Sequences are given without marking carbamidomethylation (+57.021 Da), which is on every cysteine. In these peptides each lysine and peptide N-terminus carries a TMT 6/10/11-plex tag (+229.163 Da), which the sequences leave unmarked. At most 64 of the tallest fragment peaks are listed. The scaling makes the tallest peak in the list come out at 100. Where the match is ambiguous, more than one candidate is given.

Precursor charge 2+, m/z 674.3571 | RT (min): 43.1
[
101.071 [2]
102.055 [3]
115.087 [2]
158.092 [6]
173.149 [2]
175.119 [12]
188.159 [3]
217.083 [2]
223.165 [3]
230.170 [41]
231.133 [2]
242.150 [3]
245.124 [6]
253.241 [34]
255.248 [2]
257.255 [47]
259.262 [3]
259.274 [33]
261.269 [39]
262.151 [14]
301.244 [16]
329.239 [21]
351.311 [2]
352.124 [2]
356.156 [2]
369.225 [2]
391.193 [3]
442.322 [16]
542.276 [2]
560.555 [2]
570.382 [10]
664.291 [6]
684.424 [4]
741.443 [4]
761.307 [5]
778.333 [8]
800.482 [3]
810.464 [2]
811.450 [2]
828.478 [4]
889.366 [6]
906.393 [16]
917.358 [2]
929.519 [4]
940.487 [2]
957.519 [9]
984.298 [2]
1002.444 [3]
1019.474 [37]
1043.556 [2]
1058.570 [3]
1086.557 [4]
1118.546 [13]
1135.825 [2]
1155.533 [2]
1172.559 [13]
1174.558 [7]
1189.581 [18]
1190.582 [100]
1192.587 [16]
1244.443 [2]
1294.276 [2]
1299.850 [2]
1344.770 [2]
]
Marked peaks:
| m/z | ion |
|---|---|
| 175.119 | y1 |
| 262.151 | y2 |
| 391.193 | y3 |
| 664.291 | y6 |
| 778.333 | y7 |
| 906.393 | y8 |
| 1019.474 | y9 |
| 329.239 | b1 |
| 442.322 | b2 |
| 570.382 | b3 |
| 684.424 | b4 |
| 741.443 | b5 |
| 828.478 | b6 |
| 957.519 | b7 |
| 1086.557 | b8 |
| 158.092 | y1-NH3 |
| 245.124 | y2-NH3 |
| 761.307 | y7-NH3 |
| 889.366 | y8-NH3 |
| 1002.444 | y9-NH3 |
| 810.464 | b6-H2O |
| 811.450 | b6-NH3 |
| 940.487 | b7-NH3 |
| 301.244 | a1 |
| 800.482 | a6 |
| 929.519 | a7 |
| 1058.570 | a8 |
| 101.071 | immonium Q |
| 102.055 | immonium E |
| 230.170 | whole tag |
Interpretation: VIQNGSEESR
Probability correct: 99%
PTMs: only the fixed ones
Precursor error: +0.3 ppm
Backbone bonds with an ion: 9 of 9
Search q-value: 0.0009
Observed mass: 1346.700 Da
Residues the ladder does not order: none

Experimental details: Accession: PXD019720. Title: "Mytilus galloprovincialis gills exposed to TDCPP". Organism of origin: Mytilus galloprovincialis. Sample conditions: run type: fraction series; material: gills; mixed conditions: control, solvent control (acetone) and TDCPP 10 µg/L at 7 and 28 days; extract: high pH reversed-phase peptide fraction; fraction: fraction 1. Peptides were produced with trypsin as the protease. Instrument = LTQ Orbitrap Elite.